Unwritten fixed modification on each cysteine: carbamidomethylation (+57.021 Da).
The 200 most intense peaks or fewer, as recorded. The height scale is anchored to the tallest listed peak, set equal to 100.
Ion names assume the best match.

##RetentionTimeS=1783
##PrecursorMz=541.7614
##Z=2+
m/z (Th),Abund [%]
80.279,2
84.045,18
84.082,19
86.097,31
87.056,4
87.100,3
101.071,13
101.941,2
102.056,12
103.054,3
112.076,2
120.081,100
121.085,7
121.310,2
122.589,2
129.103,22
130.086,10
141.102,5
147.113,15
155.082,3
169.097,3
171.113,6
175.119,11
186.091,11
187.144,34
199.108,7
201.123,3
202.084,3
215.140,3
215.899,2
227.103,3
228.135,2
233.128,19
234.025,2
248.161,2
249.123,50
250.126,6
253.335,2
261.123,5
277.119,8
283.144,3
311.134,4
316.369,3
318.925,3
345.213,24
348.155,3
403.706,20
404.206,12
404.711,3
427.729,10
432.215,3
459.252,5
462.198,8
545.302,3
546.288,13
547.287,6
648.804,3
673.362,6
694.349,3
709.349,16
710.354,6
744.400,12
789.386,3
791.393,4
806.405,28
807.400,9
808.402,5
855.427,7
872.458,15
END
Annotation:
| m/z | ion |
|---|---|
| 147.11 | y1 +K |
| 248.16 | y2 +T |
| 345.21 | y3 +P |
| 459.25 | y4 +N |
| 546.29 | y5 +S |
| 709.35 | y6 +Y |
| 806.41 | y7 +P |
| 403.71 | y7^2 |
| 277.12 | b2 +FE |
| 129.10 | y1-18 |
| 130.09 | y1-17 |
| 789.39 | y7-17 |
| 249.12 | a2 |
| 171.11 | int(PT-28) |
| 199.11 | int(PT) |
| 202.08 | int(SN) |
| 227.10 | int(EP) |
| 233.13 | int(PY-28) |
| 261.12 | int(PY) |
| 348.16 | int(PYS) |
| 462.20 | int(PYSN) |
| 84.05 | imm(E-18) |
| 84.08 | imm(K-17) |
| 87.06 | imm(N) |
| 102.06 | imm(E) |
| 120.08 | imm(F) |
| 121.09 | imm(F) 13C |
| 250.13 | a2 13C |
| 404.21 | y7^2 13C |
| 404.71 | y7^2 13C2 |
| 547.29 | y5 13C |
| 710.35 | y6 13C |
Likeliest peptide: FEPYSNPTK - 0.99
Calculated monoisotopic mass: 1081.5080 Da | Error: +0.2 ppm | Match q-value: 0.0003 | Protein match: Heterogeneous nuclear ribonucleoprotein M (Hnrnpm, Q9D0E1) | Position in protein: 60-68 | Taxon: Mus musculus | Precursor neutral mass: 1081.508 Da

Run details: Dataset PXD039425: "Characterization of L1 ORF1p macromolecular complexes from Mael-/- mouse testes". The sample material stems from Mus musculus. Anti-ORF1p antibody on Dynabeads M-270 Epoxy, testis extracts; beads dissolved in SDS/DTT, in-solution trypsin digestion, desalting; nanoLC (UltiMate 3000, PicoFrit C18, 3-36% acetonitrile) on Q Exactive; Proteome Discoverer SEQUEST, PSM counts. Conditions of this sample: strain: C57BL/6; material: testis extract; genotype: Mael knockout; time: 3 months of age; treatment: anti-ORF1p immunoprecipitation; rnase treatment: none. Proteolysis was carried out with trypsin. Instrument: Q Exactive, HCD.